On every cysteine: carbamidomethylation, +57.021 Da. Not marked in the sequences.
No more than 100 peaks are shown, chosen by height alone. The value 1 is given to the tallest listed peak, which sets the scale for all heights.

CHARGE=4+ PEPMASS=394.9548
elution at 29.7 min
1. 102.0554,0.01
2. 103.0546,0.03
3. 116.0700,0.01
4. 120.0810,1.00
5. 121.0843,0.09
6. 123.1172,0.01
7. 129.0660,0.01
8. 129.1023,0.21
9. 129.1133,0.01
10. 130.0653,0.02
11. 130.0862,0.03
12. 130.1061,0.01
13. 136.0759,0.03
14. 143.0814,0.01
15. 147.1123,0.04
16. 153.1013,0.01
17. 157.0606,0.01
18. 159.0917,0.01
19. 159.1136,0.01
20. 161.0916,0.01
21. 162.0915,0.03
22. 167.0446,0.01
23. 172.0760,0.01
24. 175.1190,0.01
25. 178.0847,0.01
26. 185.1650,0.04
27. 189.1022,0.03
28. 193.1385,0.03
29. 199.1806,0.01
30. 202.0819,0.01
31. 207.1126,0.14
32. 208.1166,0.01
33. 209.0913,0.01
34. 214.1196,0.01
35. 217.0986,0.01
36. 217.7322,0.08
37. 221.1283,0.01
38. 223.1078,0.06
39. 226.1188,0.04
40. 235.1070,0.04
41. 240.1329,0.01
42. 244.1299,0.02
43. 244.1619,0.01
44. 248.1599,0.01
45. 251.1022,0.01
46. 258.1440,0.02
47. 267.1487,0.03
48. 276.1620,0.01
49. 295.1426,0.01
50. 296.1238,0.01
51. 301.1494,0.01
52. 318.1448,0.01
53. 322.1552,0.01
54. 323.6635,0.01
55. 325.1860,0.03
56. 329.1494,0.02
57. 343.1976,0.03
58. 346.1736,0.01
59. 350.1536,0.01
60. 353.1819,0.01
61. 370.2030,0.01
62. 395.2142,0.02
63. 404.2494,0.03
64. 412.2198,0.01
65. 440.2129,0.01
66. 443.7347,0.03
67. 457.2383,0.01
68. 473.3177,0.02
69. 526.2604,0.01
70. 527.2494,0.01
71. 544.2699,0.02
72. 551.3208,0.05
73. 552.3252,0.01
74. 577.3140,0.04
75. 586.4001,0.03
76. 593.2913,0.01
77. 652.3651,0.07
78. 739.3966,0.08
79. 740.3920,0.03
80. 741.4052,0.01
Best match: DKVNSFFSTFKEK - 99%
Mods: none
Matched intensity: 74%
Observed mass: 1575.790 Da
Labelled peaks:
147.1123 y1
404.2494 y3
551.3208 y4
276.1620 y4²⁺
652.3651 y5
739.3966 y6
370.2030 y6²⁺
443.7347 y7²⁺
244.1299 b2
343.1976 b3
457.2383 b4
544.2699 b5
346.1736 b6²⁺
129.1023 y1-H2O
130.0862 y1-NH3
258.1440 y2-H2O
130.0653 y2-NH3²⁺
226.1188 b2-H2O
325.1860 b3-H2O
440.2129 b4-NH3
526.2604 b5-H2O
527.2494 b5-NH3
202.0819 NS internal
207.1126 SF-CO internal
214.1196 VN internal
217.0986 SF-H2O internal
235.1070 SF internal
267.1487 FF-CO internal
295.1426 FF internal
301.1494 VNS internal
102.0554 imm E
120.0810 imm F
121.0843 imm F isotope
208.1166 SF-CO internal isotope
552.3252 y4 isotope

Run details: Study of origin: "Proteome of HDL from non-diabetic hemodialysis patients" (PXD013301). The sample originates from Homo sapiens. Recorded for this sample: material: HDL from plasma; clinical group: hemodialysis, non-diabetic. Proteins were cut into peptides with trypsin. Data were collected on Q Exactive.